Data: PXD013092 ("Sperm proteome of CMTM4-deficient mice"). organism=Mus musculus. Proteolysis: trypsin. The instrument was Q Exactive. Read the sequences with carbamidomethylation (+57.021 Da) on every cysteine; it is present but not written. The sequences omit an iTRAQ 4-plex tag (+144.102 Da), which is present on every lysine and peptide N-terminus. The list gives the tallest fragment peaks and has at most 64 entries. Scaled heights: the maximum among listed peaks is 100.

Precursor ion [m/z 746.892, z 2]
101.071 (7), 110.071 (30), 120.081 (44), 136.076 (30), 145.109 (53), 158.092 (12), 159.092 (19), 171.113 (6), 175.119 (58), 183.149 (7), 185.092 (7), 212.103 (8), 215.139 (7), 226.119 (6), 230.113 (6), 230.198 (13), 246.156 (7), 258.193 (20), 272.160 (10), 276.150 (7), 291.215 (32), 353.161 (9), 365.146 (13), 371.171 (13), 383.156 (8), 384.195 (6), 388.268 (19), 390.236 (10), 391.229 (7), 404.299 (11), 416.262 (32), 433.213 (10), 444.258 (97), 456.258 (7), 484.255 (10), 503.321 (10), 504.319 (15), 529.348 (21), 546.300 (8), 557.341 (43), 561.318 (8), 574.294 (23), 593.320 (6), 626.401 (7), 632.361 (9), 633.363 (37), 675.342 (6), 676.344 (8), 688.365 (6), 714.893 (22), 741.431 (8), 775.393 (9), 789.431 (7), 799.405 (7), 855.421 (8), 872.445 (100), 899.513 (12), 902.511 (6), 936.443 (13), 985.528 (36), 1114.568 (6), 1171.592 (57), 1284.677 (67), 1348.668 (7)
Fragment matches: 175.119 -> y1 +R, 936.443 -> y7, 258.193 -> b1 +L, 444.258 -> b3 +GE, 557.341 -> b4 +L, 741.431 -> b6 +PS, 158.092 -> y1-NH3, 688.365 -> y5-CH4SO, 775.393 -> y6-CH4SO, 872.445 -> y7-CH4SO, 985.528 -> y8-CH4SO, 1114.568 -> y9-CH4SO, 1171.592 -> y10-CH4SO, 230.198 -> a1, 416.262 -> a3, 529.348 -> a4, 714.893 -> precursor-CH4SO 2+, 353.161 -> PSW-H2O internal, 371.171 -> PSW internal, 484.255 -> LPSW internal, 159.092 -> imm. W, 145.109 -> intact tag
Call: LGELPSWIM[Oxidation]MR - 55%; alternatively LGELPSWIMM[Oxidation]R - 45%
Same sequence; the site is what is uncertain.
Source protein: ATP synthase F(0) complex subunit f, mitochondrial (Atp5mf, P56135) | Position in protein: 17-27 | Taxon: Mus musculus | Precursor neutral mass: 1491.769 Da